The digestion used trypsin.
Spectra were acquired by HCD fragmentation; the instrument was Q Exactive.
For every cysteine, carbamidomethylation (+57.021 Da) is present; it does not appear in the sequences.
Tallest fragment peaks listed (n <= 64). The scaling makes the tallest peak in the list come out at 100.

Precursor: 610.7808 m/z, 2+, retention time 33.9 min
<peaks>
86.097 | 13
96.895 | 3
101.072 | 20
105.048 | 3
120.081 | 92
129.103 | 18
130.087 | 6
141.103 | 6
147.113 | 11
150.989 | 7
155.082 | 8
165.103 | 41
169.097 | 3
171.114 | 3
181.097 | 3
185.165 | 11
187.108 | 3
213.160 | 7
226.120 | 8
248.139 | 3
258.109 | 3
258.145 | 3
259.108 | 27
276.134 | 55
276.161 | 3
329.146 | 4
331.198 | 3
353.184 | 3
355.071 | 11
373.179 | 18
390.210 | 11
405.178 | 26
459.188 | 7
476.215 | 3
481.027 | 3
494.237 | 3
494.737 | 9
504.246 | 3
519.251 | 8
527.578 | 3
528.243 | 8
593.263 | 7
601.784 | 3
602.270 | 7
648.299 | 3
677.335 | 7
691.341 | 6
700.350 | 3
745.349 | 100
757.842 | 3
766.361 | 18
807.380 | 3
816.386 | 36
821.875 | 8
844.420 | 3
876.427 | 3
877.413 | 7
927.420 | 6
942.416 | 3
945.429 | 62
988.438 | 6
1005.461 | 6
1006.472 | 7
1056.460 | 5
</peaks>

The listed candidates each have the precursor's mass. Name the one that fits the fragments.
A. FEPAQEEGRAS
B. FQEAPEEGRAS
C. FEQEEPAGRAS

Answer: B
Matched b and y ions: 3 for A, 10 for B and 3 for C.

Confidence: 0.99
Identified fragments: 101.07 Q immonium | 120.08 F immonium | 141.10 internal AP-CO | 169.10 internal AP | 248.14 a2+ | 258.11 internal QE | 259.11 b2-NH3+ | 276.13 b2+ | 329.15 internal QEA | 373.18 y7++ | 390.21 y4+ | 405.18 b3+ | 459.19 b4-NH3+ | 476.22 b4+ | 519.25 y5+ | 528.24 y10-H2O++ | 602.27 prec-NH3++ | 648.30 y6+ | 745.35 y7+ | 816.39 y8+ | 927.42 y9-H2O+ | 945.43 y9+ | 1056.46 y10-NH3+